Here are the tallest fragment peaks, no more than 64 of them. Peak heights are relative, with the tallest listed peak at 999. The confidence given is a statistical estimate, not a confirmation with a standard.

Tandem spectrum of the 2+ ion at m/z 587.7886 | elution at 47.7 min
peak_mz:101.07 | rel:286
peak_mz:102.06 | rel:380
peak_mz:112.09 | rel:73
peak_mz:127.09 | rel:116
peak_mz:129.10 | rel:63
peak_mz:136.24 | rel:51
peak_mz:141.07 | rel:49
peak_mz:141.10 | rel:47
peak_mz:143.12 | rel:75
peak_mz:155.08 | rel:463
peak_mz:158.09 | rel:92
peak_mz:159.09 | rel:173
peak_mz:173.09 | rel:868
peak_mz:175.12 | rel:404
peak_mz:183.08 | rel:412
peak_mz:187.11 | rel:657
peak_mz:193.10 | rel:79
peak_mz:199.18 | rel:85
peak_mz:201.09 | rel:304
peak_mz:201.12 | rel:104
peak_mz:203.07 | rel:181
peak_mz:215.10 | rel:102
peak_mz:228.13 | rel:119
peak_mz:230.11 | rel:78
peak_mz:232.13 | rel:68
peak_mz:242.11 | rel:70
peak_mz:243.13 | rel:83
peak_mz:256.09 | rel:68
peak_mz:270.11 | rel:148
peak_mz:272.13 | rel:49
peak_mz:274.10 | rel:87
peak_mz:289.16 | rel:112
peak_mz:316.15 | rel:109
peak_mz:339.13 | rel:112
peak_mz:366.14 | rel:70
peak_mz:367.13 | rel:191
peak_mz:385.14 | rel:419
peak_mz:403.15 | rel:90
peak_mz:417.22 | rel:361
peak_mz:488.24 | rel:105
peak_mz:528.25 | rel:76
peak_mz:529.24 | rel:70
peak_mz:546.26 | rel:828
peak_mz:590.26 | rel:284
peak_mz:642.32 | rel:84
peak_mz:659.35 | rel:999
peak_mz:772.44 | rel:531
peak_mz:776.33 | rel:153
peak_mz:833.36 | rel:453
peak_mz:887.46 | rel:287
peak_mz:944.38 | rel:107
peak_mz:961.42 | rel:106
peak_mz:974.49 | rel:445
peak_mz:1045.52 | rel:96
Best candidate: EASDLLEQNR [almost certain, 99%]
Modified residues: none | Molecular formula: C47H79N15O20 | Calculated monoisotopic mass: 1173.5626 Da | Precursor error: +0.1 ppm | Backbone bonds with an ion: 9 of 9 | Protein's organism: Homo sapiens | Measured neutral mass: 1173.563 Da | Stretches of unproven order: none
Identified fragments: 175.12: y1, 289.16: y2, 417.22: y3, 546.26: y4, 659.35: y5, 772.44: y6, 887.46: y7, 974.49: y8, 1045.52: y9, 201.09: b2, 403.15: b4, 158.09: y1-NH3, 272.13: y2-NH3, 528.25: y4-H2O, 529.24: y4-NH3, 642.32: y5-NH3, 183.08: b2-H2O, 270.11: b3-H2O, 385.14: b4-H2O, 102.06: a1, 173.09: a2, 203.07: internal-SD, 243.13: internal-LE, 256.09: internal-ASD-H2O, 274.10: internal-ASD, 316.15: internal-SDL, 101.07: imm. Q, 112.09: imm. R-NH3

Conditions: Taxonomy: Homo sapiens. Experimental condition: strain: Ishikawa; material: cells; treatment: anti-HA immunoprecipitation. The enzyme used for digestion was trypsin. The peptide ions were fragmented by HCD; the mass spectrometer was LTQ Orbitrap Elite.